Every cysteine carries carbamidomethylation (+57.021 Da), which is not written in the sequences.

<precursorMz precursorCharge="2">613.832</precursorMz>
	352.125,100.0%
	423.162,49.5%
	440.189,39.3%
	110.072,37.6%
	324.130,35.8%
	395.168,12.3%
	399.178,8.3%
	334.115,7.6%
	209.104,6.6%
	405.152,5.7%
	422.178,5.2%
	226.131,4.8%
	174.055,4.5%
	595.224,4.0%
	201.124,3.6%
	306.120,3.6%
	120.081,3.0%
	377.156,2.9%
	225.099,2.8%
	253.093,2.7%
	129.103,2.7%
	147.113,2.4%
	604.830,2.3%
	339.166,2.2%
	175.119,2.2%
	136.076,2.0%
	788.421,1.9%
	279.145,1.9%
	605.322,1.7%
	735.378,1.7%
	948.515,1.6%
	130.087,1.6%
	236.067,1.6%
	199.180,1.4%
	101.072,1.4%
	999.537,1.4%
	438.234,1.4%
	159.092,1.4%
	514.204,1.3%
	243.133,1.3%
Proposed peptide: no peptide assigned

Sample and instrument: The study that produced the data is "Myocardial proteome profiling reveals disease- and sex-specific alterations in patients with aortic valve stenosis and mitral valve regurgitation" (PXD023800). The sample under study is from Homo sapiens. Sample conditions: run type: pooled QC; method: Q Exactive HF-X, label-free data-dependent acquisition, unfractionated. The digestion used trypsin. The data were collected using HCD fragmentation.